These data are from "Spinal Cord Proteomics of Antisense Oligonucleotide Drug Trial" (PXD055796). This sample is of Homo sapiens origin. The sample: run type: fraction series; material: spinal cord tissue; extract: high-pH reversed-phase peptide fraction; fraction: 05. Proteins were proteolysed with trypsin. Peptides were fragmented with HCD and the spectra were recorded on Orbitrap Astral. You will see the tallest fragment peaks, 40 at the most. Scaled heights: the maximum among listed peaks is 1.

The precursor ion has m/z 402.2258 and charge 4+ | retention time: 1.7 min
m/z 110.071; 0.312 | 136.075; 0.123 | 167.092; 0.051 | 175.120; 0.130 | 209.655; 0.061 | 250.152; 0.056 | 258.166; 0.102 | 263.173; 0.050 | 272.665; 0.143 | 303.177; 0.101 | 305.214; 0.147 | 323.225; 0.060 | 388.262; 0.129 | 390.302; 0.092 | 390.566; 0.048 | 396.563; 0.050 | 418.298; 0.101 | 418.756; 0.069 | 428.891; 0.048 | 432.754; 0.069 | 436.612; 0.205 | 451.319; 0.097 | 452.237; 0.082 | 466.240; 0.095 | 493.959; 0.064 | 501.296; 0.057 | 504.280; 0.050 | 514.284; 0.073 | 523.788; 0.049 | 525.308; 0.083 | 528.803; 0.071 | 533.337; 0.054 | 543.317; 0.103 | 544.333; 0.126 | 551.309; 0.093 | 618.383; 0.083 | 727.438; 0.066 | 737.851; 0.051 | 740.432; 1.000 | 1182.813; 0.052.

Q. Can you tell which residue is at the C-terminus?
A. Residue: arginine (R).

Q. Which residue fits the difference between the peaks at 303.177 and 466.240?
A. Subtraction gives 163.063, which matches the residue mass of tyrosine (Y) (163.063).

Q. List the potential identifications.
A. (tmtpro)-LATHHYLYQR
Posterior probability: 99%

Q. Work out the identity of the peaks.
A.
mz,ion
175.12,y1 +R
303.18,y2 +Q
466.24,y3 +Y
418.30,b1 +(tmtpro)-L
727.44,b4 +ATH
432.75,b5(2+) +H
514.28,b6(2+) +Y
390.30,a1
110.07,immonium H
136.08,immonium Y
305.21,cleaved tag